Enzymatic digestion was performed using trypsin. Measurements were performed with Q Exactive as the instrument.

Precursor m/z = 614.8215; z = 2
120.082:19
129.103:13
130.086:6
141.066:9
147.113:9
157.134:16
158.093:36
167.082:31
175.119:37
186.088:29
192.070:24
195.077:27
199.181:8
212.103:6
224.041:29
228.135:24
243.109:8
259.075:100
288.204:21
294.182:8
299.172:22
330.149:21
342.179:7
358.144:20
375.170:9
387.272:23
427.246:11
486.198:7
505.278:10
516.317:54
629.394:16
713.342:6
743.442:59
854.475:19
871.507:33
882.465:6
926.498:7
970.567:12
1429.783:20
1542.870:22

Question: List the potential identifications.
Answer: (pyro)-QM(ox)VQNIEVIR (firm, 99%)

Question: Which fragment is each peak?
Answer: y1-NH3 at 158.093, y1 at 175.119, b2-CH4SO at 195.077, int VQ at 228.135, int QN at 243.109, b2 at 259.075, y2 at 288.204, a3 at 330.149, int VQN at 342.179, b3 at 358.144, int M(ox)VQ at 375.170, y3 at 387.272, y7-H2O²⁺ at 427.246, b4 at 486.198, y4 at 516.317, y5 at 629.394, y6 at 743.442, y7-NH3 at 854.475, y7 at 871.507, y8 at 970.567

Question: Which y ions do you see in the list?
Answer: y1, y2, y3, y4, y5, y6, y7 and y8.

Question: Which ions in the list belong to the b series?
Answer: b2, b3 and b4.

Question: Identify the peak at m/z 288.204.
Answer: m/z 288.204 corresponds to y2, i.e. the last 2 residues (IR), charge 1+.

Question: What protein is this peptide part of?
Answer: Glucose-6-phosphate 1-dehydrogenase (zwf, P54547), residues 184 to 193.